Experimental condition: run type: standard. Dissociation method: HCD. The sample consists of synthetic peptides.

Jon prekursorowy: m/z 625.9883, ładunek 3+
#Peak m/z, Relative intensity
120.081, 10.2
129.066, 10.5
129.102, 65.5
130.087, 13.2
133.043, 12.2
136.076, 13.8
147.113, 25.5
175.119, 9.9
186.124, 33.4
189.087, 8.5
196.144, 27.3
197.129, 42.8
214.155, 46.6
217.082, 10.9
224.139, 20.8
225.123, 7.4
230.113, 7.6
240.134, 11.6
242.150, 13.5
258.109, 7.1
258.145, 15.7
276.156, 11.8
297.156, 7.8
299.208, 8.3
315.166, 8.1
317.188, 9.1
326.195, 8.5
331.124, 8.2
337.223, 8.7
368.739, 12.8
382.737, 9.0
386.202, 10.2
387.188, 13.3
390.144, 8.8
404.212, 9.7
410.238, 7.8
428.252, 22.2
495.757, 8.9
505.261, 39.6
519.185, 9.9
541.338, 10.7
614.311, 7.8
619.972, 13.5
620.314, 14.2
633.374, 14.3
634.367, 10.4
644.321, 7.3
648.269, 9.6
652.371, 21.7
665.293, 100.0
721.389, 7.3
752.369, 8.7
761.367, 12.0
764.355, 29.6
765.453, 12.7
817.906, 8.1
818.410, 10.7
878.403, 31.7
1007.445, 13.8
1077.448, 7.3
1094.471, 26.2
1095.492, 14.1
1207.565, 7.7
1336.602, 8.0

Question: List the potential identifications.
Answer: QLLGKEISENVC[+57.0215]TQEK
Est. probability: 0.99

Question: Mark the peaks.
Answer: y1 147.113; y2 276.156; y3 404.212; y4 505.261; y5 665.293; y6 764.355; y7 878.403; y8 1007.445; y9 1094.471; y10 1207.565; y11 1336.602; y13++ 761.367; y14++ 817.906; b2 242.150; y1-H2O 129.102; y1-NH3 130.087; y2-H2O 258.145; y3-H2O 386.202; y3-NH3 387.188; y5-NH3 648.269; y9-NH3 1077.448; b2-H2O 224.139; b2-NH3 225.123; b3-H2O 337.223; b6-NH3 652.371; b6-H2O++ 326.195; b7-NH3 765.453; b7-H2O++ 382.737; a2 214.155; precursor-NH3+++ 620.314; internal GK 186.124; internal SE-CO 189.087; internal SE 217.082; internal TQ 230.113; internal QE 258.109; internal GKE-H2O 297.156; internal LGK 299.208; internal GKE 315.166; internal SEN 331.124; internal C[+57.0215]TQ 390.144; internal LGKE 428.252; internal C[+57.0215]TQE 519.185; imm C(cam) 133.043; y14++ isotope 818.410

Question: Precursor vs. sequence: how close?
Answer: The error is +1.2 ppm, given a calculated m/z of 625.9875.

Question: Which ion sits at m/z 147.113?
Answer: The ion observed at m/z 147.113 is y1. It represents the last residue (K), charge 1+.